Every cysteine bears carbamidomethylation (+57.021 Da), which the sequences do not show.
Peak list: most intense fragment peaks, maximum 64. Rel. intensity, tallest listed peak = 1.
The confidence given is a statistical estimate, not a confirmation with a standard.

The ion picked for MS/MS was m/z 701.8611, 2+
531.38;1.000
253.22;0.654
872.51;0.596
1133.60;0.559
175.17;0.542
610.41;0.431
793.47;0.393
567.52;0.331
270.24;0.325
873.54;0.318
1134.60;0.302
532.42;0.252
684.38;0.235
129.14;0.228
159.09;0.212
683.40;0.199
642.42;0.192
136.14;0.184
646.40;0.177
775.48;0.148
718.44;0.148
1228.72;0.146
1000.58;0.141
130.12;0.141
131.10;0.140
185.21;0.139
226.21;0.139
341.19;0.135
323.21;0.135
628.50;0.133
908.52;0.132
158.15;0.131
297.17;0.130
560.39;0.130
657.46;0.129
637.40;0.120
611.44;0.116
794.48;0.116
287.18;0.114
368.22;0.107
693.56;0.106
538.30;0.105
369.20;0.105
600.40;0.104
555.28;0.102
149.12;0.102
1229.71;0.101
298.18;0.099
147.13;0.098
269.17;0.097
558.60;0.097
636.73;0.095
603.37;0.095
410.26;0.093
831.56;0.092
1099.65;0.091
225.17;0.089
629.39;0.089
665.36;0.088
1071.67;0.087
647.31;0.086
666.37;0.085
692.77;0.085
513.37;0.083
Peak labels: y1 at 175.17, y5 at 531.38, y6 at 646.40, y7 at 793.47, y8 at 908.52, y10 at 1133.60, y10++ at 567.52, b2 at 270.24, b5 at 610.41, b7 at 872.51, b9 at 1000.58, b10 at 1099.65, b11 at 1228.72, y1-NH3 at 158.15, y2-NH3 at 287.18, y5-H2O at 513.37, y7-H2O at 775.48, b2-NH3 at 253.22, a10 at 1071.67, y5 isotope at 532.42, b5 isotope at 611.44, y6 isotope at 647.31, y7 isotope at 794.48, b7 isotope at 873.54, y10 isotope at 1134.60, b11 isotope at 1229.71
Call: IRPQDFN[Deamidated]GAVER
Certainty: near certain, 99%
Alternative assignments: -
Elemental formula: C60H95N19O20; Intensity explained: 61%; Stretches of unproven order: I1-R2, P3-Q4, G8-A9

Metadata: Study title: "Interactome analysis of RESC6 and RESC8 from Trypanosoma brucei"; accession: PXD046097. Species sampled: Trypanosoma brucei. Sample details: strain: procyclic form 29-13; material: mitochondrial extract; extract: streptavidin pulldown of biotinylated proteins; genotype: RESC6-TurboID, RESC14 RNAi. Enzyme: trypsin. The mass spectrometer used was Orbitrap Fusion Lumos, with HCD as the fragmentation method. Fragment masses are of low resolution, good to about 0.5 m/z.